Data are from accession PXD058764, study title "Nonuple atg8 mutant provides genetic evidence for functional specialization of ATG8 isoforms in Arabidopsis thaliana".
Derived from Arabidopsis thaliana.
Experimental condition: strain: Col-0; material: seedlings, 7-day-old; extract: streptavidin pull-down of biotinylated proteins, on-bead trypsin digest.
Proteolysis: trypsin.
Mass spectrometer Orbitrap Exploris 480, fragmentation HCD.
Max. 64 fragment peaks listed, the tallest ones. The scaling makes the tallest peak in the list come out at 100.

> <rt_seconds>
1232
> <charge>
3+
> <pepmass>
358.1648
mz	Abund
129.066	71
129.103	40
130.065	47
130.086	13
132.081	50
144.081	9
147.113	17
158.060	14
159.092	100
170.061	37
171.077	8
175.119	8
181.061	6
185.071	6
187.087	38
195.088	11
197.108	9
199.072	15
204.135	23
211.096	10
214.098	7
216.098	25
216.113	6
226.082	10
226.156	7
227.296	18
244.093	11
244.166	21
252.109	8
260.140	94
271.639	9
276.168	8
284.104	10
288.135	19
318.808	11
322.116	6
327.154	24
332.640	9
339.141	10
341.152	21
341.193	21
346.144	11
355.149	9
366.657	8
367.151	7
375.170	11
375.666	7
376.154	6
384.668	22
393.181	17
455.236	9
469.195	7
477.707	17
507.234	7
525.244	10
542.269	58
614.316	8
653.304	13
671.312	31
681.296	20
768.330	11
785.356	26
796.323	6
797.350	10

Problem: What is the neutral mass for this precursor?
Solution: The m/z less the proton mass (1.00728), all multiplied by 3, is 1071.473 Da.

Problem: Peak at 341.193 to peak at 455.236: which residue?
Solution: Delta = 114.043; match: asparagine (N) (residue mass 114.043).

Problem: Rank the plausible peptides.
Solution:
1. TWNESNHGK (99%)

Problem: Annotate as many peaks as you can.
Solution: 147.113 -> y1 | 204.135 -> y2 | 341.193 -> y3 | 455.236 -> y4 | 542.269 -> y5 | 271.639 -> y5^2 | 671.312 -> y6 | 785.356 -> y7 | 393.181 -> y7^2 | 288.135 -> b2 | 129.103 -> y1-18 | 130.086 -> y1-17 | 525.244 -> y5-17 | 653.304 -> y6-18 | 327.154 -> y6-18^2 | 768.330 -> y7-17 | 384.668 -> y7-17^2 | 477.707 -> y8-17^2 | 260.140 -> a2 | 195.088 -> HG internal | 216.098 -> NE-28 internal | 226.082 -> NE-18 internal | 244.093 -> NE internal | 252.109 -> NH internal | 339.141 -> SNH internal | 159.092 -> imm W

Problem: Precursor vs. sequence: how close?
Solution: The calculated m/z equals 358.1651; accordingly, the error equals -0.7 ppm.

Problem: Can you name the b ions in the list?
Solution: b2.